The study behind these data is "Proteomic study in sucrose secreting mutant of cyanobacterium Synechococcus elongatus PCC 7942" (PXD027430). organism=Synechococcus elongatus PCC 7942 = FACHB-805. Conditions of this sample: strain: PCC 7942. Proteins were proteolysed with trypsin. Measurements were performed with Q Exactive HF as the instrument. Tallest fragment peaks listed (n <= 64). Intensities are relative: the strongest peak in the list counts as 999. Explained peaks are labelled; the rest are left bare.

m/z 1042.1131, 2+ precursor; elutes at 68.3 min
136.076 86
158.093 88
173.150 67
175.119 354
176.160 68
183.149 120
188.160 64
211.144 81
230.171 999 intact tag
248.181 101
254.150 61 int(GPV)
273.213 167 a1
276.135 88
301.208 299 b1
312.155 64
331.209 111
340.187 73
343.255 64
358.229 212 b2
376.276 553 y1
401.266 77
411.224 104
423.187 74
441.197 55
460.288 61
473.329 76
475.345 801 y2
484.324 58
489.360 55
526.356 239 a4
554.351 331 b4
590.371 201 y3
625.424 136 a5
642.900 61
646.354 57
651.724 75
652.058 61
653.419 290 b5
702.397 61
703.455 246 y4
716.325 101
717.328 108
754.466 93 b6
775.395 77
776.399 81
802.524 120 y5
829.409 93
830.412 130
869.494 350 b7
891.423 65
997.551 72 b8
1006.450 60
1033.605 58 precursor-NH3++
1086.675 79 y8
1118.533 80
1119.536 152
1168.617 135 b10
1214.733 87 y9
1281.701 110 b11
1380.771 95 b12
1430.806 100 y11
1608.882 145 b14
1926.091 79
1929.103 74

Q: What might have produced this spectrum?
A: (tmt)-AGPVVTDQGNLVLDVK(tmt)
Confidence: very strong, 99%
Also possible: n/a

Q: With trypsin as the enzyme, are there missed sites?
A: None were missed.

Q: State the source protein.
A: Ribose-5-phosphate isomerase A (rpiA, Q5N3J1, Synechococcus sp.), residues 169 to 184; it is shared, with other genes numbering 1.